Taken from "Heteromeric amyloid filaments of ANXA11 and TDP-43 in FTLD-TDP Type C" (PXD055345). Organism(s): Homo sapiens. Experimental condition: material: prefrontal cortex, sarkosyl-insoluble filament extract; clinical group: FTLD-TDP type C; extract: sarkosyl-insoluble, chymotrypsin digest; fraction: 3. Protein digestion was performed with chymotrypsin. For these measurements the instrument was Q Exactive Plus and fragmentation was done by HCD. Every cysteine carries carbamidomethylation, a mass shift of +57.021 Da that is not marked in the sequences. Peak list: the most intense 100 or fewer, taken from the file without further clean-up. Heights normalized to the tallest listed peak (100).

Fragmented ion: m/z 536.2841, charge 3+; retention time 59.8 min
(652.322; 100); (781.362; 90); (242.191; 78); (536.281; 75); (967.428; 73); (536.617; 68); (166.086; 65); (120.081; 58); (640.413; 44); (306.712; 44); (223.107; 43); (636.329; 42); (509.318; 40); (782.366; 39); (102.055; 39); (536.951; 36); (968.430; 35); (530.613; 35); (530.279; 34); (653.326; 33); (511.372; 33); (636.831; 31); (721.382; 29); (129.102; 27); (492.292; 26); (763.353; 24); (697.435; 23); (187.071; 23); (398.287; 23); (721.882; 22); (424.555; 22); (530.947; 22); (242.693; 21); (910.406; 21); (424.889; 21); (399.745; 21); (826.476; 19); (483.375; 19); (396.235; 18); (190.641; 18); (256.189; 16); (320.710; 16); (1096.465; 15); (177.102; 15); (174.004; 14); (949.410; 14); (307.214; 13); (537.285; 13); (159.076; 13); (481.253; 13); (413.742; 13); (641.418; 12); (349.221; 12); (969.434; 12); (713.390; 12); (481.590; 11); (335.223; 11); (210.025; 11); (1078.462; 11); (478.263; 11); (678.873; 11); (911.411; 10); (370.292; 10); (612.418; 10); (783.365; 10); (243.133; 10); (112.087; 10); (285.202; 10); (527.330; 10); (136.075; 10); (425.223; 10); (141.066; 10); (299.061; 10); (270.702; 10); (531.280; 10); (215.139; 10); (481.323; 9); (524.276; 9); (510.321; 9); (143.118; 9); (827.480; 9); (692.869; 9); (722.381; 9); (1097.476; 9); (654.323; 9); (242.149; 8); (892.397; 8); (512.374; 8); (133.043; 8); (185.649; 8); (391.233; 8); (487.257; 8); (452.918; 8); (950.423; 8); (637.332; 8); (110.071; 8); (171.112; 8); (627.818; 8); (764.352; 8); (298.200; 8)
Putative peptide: RKLLEGEECRIGF
Estimated probability: 99%
Formula: C69H115N21O21S
Precursor mass error: +0.5 ppm
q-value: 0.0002
Protein's organism: Homo sapiens
Order taken from the database: R1-K2
Peaks accounted for: 102.055 = E immonium | 112.087 = R-NH3 immonium | 120.081 = F immonium | 133.043 = C(cam) immonium | 143.118 = int. IG-CO | 159.076 = int. EG-CO | 166.086 = y1 | 171.112 = int. IG | 187.071 = int. EG | 190.641 = b3-H2O++ | 215.139 = int. LE-CO | 223.107 = y2 | 243.133 = int. LE | 256.189 = b4++ | 285.202 = b2 | 320.710 = b5++ | 349.221 = b6++ | 370.292 = a3 | 398.287 = b3 | 413.742 = b7++ | 478.263 = b8++ | 483.375 = a4 | 492.292 = y4 | 511.372 = b4 | 512.374 = b4 isotope | 530.279 = precursor-H2O+++ | 530.613 = precursor-H2O+++ isotope | 530.947 = precursor-H2O+++ 2nd isotope | 531.280 = precursor-H2O+++ 3rd isotope | 536.281 = precursor+++ | 536.617 = precursor+++ isotope | 536.951 = precursor+++ 2nd isotope | 537.285 = precursor+++ 3rd isotope | 612.418 = a5 | 627.818 = b10-NH3++ | 636.329 = b10++ | 636.831 = b10++ isotope | 637.332 = b10++ 2nd isotope | 640.413 = b5 | 641.418 = b5 isotope | 652.322 = y5 | 653.326 = y5 isotope | 654.323 = y5 2nd isotope | 692.869 = b11++ | 697.435 = b6 | 721.382 = b12++ | 721.882 = b12++ isotope | 722.381 = b12++ 2nd isotope | 763.353 = y6-H2O | 764.352 = y6-H2O isotope | 781.362 = y6 | 782.366 = y6 isotope | 783.365 = y6 2nd isotope | 826.476 = b7 | 827.480 = b7 isotope | 892.397 = y7-H2O | 910.406 = y7 | 911.411 = y7 isotope | 949.410 = y8-H2O | 967.428 = y8 | 968.430 = y8 isotope | 969.434 = y8 2nd isotope | 1078.462 = y9-H2O | 1096.465 = y9 | 1097.476 = y9 isotope